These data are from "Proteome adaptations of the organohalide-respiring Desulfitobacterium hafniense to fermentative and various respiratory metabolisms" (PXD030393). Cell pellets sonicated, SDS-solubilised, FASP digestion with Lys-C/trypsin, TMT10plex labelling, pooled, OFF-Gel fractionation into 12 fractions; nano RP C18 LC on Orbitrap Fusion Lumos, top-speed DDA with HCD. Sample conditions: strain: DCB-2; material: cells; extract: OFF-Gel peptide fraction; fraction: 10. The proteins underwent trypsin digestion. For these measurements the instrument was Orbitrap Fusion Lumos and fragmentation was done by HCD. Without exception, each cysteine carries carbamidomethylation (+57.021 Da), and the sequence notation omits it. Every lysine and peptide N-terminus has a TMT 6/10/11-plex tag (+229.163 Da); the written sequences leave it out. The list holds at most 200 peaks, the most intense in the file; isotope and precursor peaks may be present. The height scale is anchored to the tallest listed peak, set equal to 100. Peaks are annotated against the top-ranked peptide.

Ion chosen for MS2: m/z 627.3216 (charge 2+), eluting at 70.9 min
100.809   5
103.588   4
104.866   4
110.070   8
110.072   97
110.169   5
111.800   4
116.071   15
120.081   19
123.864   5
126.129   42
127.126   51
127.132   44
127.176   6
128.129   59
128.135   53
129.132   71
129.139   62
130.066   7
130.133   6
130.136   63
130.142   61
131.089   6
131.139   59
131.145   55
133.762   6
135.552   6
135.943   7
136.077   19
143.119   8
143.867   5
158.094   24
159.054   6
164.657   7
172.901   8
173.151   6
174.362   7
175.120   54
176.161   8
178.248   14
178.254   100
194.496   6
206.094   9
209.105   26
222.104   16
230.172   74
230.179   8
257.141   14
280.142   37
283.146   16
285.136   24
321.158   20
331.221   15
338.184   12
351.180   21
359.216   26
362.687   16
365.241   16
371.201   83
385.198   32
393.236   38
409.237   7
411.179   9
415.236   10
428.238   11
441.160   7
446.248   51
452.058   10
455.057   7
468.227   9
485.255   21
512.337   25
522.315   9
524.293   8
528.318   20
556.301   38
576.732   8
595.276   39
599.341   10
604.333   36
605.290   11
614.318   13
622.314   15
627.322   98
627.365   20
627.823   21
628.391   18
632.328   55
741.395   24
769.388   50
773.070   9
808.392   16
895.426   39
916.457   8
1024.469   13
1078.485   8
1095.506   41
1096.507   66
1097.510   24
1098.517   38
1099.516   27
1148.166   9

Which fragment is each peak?
y1 +R	175.120
y2 +Y	338.184
y3 +F	485.255
y4 +H	622.314
y5 +W	808.392
y6 +S	895.426
b1 +E	359.216
b2 +S	446.248
b3 +W	632.328
b4 +H	769.388
b4 2+	385.198
b5 +F	916.457
y1-NH3	158.094
y2-NH3	321.158
y3-NH3	468.227
y4-NH3	605.290
b2-H2O	428.238
b3-H2O	614.318
a1	331.221
a3	604.333
a4	741.395
p 2+	627.322
SWH internal	411.179
immonium H	110.072
immonium F	120.081
immonium Y	136.077
whole tag	230.172
reporter	126.129
reporter	127.126
reporter	127.132
reporter	128.129
reporter	128.135
reporter	129.132
reporter	129.139
reporter	130.133
reporter	130.136
reporter	130.142
reporter	131.139
reporter	131.145
p 2+ M+1	627.823

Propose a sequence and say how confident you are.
{"ESWHFYR": "firm, 99%"}

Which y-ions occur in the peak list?
y1, y2, y3, y4, y5 and y6.

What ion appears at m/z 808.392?
m/z 808.392 = y5; the last 5 residues (WHFYR), charge 1+.